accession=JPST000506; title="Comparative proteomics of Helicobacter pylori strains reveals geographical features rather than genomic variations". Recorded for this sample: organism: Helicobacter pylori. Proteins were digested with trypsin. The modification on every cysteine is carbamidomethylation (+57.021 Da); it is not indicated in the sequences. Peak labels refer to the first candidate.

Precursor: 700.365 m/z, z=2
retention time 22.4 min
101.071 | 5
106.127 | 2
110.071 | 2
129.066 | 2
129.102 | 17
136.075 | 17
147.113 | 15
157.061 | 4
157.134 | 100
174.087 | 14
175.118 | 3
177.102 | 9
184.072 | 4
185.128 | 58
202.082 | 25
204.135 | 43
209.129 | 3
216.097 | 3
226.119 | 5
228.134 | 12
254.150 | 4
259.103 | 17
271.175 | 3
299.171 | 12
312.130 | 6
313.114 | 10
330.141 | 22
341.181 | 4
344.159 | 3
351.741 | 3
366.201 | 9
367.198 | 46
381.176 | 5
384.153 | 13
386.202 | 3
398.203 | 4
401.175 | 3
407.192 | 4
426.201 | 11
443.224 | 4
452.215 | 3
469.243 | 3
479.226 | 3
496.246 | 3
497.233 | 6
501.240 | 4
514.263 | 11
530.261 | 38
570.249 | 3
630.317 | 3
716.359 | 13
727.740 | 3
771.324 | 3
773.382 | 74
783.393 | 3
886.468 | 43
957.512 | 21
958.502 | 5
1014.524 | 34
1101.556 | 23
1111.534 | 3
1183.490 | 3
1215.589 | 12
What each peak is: 147.113 (y1), 204.135 (y2), 367.198 (y3), 530.261 (y4), 716.359 (y6), 773.382 (y7), 886.468 (y8), 957.512 (y9), 1014.524 (y10), 1101.556 (y11), 1215.589 (y12), 185.128 (b2), 299.171 (b3), 386.202 (b4), 443.224 (b5), 514.263 (b6), 129.102 (y1-18), 426.201 (b5-17), 496.246 (b6-18), 497.233 (b6-17), 157.134 (a2), 271.175 (a3), 101.071 (int GA-28), 129.066 (int GA), 174.087 (int NS-28), 184.072 (int NS-18), 202.082 (int NS), 216.097 (int SGA), 228.134 (int LN), 259.103 (int NSG), 330.141 (int NSGA), 384.153 (int YYG), 407.192 (int GSVY), 136.075 (immonium Y)
Putative peptide: ALNSGAIGSVYYGK (secure, 99%)
Mods: none
Formula: C63H98N16O20
Backbone bonds with an ion: 11 of 13
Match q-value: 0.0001
Protein match: Probable L-asparaginase (ansA, O25424)
Organism: Helicobacter pylori